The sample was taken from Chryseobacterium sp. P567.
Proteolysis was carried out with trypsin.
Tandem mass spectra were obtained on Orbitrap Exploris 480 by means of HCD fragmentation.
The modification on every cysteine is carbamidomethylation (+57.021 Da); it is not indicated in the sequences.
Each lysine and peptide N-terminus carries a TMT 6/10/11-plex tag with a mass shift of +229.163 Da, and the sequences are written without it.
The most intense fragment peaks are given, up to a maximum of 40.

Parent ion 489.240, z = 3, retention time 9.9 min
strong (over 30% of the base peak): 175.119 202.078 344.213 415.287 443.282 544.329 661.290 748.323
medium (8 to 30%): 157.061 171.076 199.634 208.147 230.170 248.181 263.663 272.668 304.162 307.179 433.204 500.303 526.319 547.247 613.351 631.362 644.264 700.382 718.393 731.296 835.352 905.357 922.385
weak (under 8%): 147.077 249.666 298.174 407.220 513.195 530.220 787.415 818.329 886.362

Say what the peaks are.
175.119 [y1 +R], 304.162 [y2 +E], 433.204 [y3 +E], 547.247 [y4 +N], 661.290 [y5 +N], 748.323 [y6 +S], 835.352 [y7 +S], 922.385 [y8 +S], 344.213 [b1 +N], 443.282 [b2 +V], 544.329 [b3 +T], 631.362 [b4 +S], 718.393 [b5 +S], 530.220 [y4-NH3], 644.264 [y5-NH3], 731.296 [y6-NH3], 818.329 [y7-NH3], 905.357 [y8-NH3], 526.319 [b3-H2O], 613.351 [b4-H2O], 700.382 [b5-H2O], 787.415 [b6-H2O], 415.287 [a2], 230.170 [intact tag]

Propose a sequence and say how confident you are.
NVTSSSNNEER
Conf.: near certain

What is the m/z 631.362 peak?
m/z 631.362 is assigned as b4, that is, the first 4 residues (NVTS), charge 1+.

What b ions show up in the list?
b1, b2, b3, b4 and b5.

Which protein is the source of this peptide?
Small ribosomal subunit protein bS1 (EU348_08640, A0A411DLT2, Chryseobacterium indologenes), residues 566 to 576.

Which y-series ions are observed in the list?
y1, y2, y3, y4, y5, y6, y7 and y8.